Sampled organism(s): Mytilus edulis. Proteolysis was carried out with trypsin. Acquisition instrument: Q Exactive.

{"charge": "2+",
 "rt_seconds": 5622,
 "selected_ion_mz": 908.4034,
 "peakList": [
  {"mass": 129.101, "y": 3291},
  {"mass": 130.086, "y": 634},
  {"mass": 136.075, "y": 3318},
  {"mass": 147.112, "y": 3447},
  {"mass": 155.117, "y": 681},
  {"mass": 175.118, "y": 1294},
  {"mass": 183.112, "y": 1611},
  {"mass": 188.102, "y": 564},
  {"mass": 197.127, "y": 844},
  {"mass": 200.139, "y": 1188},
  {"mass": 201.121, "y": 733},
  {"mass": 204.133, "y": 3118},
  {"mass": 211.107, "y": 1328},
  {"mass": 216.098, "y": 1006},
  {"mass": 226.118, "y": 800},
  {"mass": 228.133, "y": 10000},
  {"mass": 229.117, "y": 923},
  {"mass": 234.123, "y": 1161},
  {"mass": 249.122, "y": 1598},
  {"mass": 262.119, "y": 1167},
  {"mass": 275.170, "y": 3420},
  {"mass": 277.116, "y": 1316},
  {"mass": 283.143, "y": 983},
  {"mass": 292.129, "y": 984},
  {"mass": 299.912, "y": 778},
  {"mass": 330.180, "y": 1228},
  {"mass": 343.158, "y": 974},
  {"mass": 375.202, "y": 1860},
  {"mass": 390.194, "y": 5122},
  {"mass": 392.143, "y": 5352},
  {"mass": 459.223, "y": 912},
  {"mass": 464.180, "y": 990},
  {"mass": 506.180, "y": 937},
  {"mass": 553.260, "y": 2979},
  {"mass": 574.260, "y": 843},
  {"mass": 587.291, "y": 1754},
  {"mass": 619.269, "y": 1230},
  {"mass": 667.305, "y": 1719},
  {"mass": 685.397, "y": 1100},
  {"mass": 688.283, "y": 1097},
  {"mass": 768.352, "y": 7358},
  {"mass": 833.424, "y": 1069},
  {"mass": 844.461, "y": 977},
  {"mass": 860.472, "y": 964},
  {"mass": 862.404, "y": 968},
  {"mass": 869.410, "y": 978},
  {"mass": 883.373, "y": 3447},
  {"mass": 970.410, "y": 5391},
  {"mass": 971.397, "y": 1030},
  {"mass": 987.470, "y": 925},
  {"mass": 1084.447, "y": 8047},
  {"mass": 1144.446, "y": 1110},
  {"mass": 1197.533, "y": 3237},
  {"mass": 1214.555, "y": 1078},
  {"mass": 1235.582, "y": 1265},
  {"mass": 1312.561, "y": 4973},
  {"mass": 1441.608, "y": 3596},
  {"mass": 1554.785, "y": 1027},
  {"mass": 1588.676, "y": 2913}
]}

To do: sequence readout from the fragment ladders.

Precursor at m/z 908.4034 and 2+, hence neutral mass 1814.792 Da.

y ions: C-terminus first, starting mass water plus a proton (19.018):
y1 147.112: +128.094 = K
y2 204.133: +57.021 = G
y3 275.170: +71.037 = A
y4 390.194: +115.024 = D
y5 553.260: +163.066 = Y
y6 667.305: +114.045 = N
y7 768.352: +101.047 = T
y8 883.373: +115.021 = D
y9 970.410: +87.037 = S
y10 1084.447: +114.037 = N
y11 1197.533: +113.086 = L/I
y12 1312.561: +115.028 = D
y13 1441.608: +129.047 = E
y14 1588.676: +147.068 = F
Subtract the last y ion from the whole peptide (MH+): 227.12 = perhaps A + R, or L/I + N, or Q + V (order unknown)

For the b series, read from the N-terminus and start from a proton (1.007):
b2 228.133: +227.126 = perhaps A + R, or L/I + N, or Q + V (order unknown)
b3 375.202: +147.069 = F
b5 619.269: +244.067 = perhaps D + E (order unknown)

Result: [gap 227.126]FEDLNSDTNYDAGK, incomplete where a mass is shown. Read L as L or I.

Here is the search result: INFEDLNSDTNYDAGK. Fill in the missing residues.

IN weighs 227.127, for the gap of 227.126.
The peptide's calculated mass is 1814.796 Da.

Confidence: very high, 99%
Peak assignments: 129.10 = y1-H2O, 130.09 = y1-NH3, 136.08 = Y immonium, 147.11 = y1, 188.10 = int(TN-CO), 200.14 = a2, 201.12 = int(DL-CO), 204.13 = y2, 211.11 = b2-NH3, 216.10 = int(TN), 228.13 = b2, 229.12 = int(DL), 234.12 = int(NF-CO), 249.12 = int(FE-CO), 262.12 = int(NF), 275.17 = y3, 277.12 = int(FE), 343.16 = int(DLN), 375.20 = b3, 390.19 = y4, 392.14 = int(FED), 553.26 = y5, 619.27 = b5, 667.31 = y6, 768.35 = y7, 883.37 = y8, 970.41 = y9, 1084.45 = y10, 1197.53 = y11, 1312.56 = y12, 1441.61 = y13, 1588.68 = y14